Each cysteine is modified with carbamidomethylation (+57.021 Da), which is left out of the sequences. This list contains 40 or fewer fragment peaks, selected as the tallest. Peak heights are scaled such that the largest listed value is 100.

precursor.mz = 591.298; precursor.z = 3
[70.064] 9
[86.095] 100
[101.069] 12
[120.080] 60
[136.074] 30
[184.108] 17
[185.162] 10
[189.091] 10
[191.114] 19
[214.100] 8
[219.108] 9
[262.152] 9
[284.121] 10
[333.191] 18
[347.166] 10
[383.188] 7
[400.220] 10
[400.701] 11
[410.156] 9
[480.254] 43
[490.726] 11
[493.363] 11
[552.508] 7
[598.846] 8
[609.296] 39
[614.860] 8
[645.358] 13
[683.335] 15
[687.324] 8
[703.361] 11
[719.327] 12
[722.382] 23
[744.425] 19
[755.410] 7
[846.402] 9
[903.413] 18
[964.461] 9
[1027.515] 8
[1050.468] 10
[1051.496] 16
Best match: QTGLPEGYGFIEFASR
Match probability: 90%
PTMs: none
Chemical formula: C81H118N20O25
Calculated mass: 1770.8577 Da
Backbone bonds with an ion: 9 of 15
Protein match: Polyadenylate-binding protein RBP45 (L484_017833, W9QQ20)
Location: 109-124
Neutral mass: 1770.872 Da
Residues the ladder does not order: Q1-L4, P5-G7, S15-R16
Peak annotations: 86.10 [imm. L/I]; 120.08 [imm. F]; 480.25 [y4]; 609.30 [y5]; 136.07 [imm. Y]; 722.38 [y6]; 903.41 [b9]; 333.19 [y3]; 683.34 [b7]; 1050.47 [b10]; 400.22 [b4]; 70.06 [imm. P]; 262.15 [y2]; 846.40 [b8]; 383.19 [b4-NH3]

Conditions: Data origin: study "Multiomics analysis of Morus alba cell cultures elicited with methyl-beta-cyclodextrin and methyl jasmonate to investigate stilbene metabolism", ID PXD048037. The sample derives from Morus alba. Enzyme: trypsin. MS instrument: 6550 iFunnel Q-TOF LC/MS | fragmentation: CID.